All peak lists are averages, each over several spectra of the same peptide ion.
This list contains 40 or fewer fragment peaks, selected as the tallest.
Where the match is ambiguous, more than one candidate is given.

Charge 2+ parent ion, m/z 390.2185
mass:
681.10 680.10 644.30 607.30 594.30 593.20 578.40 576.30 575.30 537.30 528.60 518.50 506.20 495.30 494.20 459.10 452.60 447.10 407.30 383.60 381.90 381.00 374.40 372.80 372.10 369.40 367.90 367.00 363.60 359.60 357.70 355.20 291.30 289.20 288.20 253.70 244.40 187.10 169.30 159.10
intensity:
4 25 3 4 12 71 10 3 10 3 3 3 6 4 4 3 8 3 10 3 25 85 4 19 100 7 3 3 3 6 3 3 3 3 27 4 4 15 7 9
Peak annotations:
381.00 parent-H2O²⁺
593.20 y5
288.20 y5-H2O²⁺
680.10 y6
187.10 b2
594.30 y5 iso1
407.30 y3
575.30 y5-H2O
159.10 a2
506.20 y4
681.10 y6 iso1
355.20 b4-H2O
Candidates:
#1 VSSVYPK (firm)
PTMs: none
Matched intensity: 53%
Cleavages seen: 4 of 6
Protein match: Probable HTH-type transcriptional regulator LrhA (lrhA, P36771)
Location: 121-127
Taxon: Escherichia coli
Order not shown by the fragments: Y5-K7

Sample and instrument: The sample originates from Escherichia coli. For these spectra the fragmentation method was CID. Fragments were measured at unit resolution, so match them within 0.5 m/z.